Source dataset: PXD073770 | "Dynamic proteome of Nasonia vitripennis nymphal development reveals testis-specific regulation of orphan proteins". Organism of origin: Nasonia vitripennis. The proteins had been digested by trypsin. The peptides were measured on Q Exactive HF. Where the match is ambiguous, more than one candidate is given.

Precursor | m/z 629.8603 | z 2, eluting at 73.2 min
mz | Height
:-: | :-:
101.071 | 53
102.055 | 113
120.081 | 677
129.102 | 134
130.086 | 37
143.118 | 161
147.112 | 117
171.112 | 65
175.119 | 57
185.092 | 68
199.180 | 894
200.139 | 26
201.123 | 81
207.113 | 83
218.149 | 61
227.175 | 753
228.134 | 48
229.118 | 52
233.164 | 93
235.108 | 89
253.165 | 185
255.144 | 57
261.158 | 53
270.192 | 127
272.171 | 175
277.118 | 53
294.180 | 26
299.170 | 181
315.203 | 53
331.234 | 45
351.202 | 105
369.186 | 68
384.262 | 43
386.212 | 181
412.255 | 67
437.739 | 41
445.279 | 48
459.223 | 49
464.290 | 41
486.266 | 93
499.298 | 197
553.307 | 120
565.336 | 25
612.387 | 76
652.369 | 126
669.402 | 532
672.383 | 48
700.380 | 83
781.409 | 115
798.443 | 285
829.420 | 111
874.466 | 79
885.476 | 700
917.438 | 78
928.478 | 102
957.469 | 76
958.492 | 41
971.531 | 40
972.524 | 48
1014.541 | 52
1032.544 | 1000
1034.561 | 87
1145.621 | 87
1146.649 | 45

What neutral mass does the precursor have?
Take the m/z, subtract 1.00728, multiply what remains by 2, and you get 1257.706 Da.

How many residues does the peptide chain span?
11 amino acid residues.

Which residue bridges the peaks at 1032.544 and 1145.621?
The distance between the peaks is 113.077, which fits the residue mass of leucine or isoleucine (L/I), 113.084.

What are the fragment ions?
{"175.119": "y1+ +R", "272.171": "y2+ +P", "386.212": "y3+ +N", "499.298": "y4+ +I", "612.387": "y5+ +L", "669.402": "y6+ +G", "798.443": "y7+ +E", "885.476": "y8+ +S", "1032.544": "y9+ +F", "1145.621": "y10+ +L", "227.175": "b2+ +IL", "255.144": "y2-NH3+", "369.186": "y3-NH3+", "1014.541": "y9-H2O+", "199.180": "a2+", "143.118": "internal GL-CO", "171.112": "internal GL", "200.139": "internal IN-CO", "207.113": "internal FS-CO", "228.134": "internal IN", "233.164": "internal LF-CO", "235.108": "internal FS", "261.158": "internal LF", "102.055": "imm E", "120.081": "imm F"}

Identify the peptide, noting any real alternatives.
ILFSEGLINPR
Match probability: 99%

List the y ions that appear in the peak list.
y1, y2, y3, y4, y5, y6, y7, y8, y9 and y10.

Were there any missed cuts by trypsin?
No, none.

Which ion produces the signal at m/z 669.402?
m/z 669.402 is labelled y6+, which refers to the last 6 residues (GLINPR), charge 1+.